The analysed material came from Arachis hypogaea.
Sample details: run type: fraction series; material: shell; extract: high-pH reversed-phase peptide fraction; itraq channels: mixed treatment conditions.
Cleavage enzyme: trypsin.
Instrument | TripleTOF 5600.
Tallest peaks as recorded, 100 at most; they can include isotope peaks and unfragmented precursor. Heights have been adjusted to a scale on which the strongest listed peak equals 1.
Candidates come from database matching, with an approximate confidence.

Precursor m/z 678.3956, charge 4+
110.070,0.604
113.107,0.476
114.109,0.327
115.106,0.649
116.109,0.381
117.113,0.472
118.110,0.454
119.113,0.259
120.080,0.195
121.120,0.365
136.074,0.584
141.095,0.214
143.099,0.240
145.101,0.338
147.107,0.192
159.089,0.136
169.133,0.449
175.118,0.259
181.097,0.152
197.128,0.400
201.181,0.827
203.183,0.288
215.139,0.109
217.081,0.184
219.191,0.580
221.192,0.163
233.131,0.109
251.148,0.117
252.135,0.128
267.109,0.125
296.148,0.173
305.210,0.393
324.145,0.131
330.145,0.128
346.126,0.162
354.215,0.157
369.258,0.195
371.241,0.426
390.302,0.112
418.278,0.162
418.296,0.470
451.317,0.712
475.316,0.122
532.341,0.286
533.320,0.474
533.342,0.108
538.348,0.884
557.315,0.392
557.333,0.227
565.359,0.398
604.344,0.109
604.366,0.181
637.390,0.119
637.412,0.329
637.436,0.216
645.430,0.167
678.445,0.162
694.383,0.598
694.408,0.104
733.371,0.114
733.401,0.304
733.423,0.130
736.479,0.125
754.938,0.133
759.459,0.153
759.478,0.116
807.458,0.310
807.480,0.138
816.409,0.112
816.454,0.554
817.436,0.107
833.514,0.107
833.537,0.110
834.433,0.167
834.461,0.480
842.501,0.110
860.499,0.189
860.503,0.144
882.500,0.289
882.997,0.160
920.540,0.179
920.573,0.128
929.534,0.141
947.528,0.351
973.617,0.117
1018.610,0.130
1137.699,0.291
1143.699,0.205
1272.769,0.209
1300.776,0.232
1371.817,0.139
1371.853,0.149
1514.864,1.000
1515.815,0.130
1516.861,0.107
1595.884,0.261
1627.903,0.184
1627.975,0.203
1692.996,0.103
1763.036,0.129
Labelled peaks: y1 at 175.118, y3 at 371.241, y4 at 557.315, y5 at 694.383, y6 at 807.458, y7 at 920.540, b1^2 at 369.258, b5 at 1137.699, b6 at 1300.776, b8 at 1514.864, b9 at 1627.975, y3-NH3 at 354.215, a6 at 1272.769, immonium H at 110.070, immonium Y at 136.074, immonium W at 159.089, cleaved tag at 305.210, tag reporter at 113.107, tag reporter at 114.109, tag reporter at 115.106, tag reporter at 116.109, tag reporter at 117.113, tag reporter at 118.110, tag reporter at 119.113, tag reporter at 121.120
Match: [+304.2054]-K[+304.2054]LGTEYVDLYLIHWPVR, high
Modified residues: an iTRAQ 8-plex tag on the N-terminus and an iTRAQ 8-plex tag on K1
Calculated mass: 2709.5468 Da
Error: +2.4 ppm
Matched intensity: 36%
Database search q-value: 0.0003
Precursor neutral mass: 2709.553 Da
Order not fixed by the main ion series: L2-E5, V7-D8, P15-V16
Looks chimeric with: [+304.2054]-LGGLNTLLGVEHSPALPVVSK[+304.2054], 4+, precursor 678.15. Ions: y1 at 451.317, b2 at 475.316, b3 at 532.341, y2 at 538.348, y3 at 637.412, y4 at 736.479, b5 at 759.459, y5 at 833.537, b9 at 1143.699, b11 at 1371.817